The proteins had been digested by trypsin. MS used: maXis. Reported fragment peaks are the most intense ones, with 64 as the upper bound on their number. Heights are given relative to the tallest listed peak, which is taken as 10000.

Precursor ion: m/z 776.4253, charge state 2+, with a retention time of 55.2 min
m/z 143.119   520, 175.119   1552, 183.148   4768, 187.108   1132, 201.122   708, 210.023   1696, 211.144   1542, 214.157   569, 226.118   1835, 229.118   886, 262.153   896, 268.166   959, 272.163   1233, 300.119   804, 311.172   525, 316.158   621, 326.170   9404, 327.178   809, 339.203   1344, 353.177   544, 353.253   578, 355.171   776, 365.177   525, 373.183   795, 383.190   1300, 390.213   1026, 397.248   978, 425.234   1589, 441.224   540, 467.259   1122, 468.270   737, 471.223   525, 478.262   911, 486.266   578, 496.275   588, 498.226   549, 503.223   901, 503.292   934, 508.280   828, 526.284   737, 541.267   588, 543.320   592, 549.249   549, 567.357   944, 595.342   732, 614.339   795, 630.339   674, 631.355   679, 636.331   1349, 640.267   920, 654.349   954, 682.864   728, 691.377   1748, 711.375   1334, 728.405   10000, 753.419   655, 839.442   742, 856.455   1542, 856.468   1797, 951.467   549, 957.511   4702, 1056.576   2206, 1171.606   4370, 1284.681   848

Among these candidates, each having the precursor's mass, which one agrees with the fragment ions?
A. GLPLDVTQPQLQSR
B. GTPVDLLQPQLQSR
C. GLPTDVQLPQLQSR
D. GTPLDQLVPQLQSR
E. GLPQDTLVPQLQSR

A

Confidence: almost certain, 99%
Assigned peaks: 728.405 is y6+ | 326.170 is int. PLD | 183.148 is int. LP-CO | 957.511 is y8+ | 1171.606 is y10+ | 1056.576 is y9+ | 226.118 is int. QP | 856.468 is y7+ | 691.377 is y12++ | 175.119 is y1+ | 211.144 is int. LP | 339.203 is int. PQL | 711.375 is y6-NH3+ | 467.259 is int. QPQL | 390.213 is y3+ | 268.166 is b3+ | 654.349 is int. PLDVTQ | 503.292 is y4+ | 478.262 is b5-H2O+ | 262.153 is y2+ | 229.118 is int. LD | 1284.681 is y11+ | 373.183 is y3-NH3+ | 839.442 is y7-NH3+ | 526.284 is int. PLDVT | 595.342 is b6+ | 682.864 is y12-NH3++ | 201.122 is int. VT | 631.355 is y5+ | 496.275 is b5+ | 486.266 is y4-NH3+ | 143.119 is a2+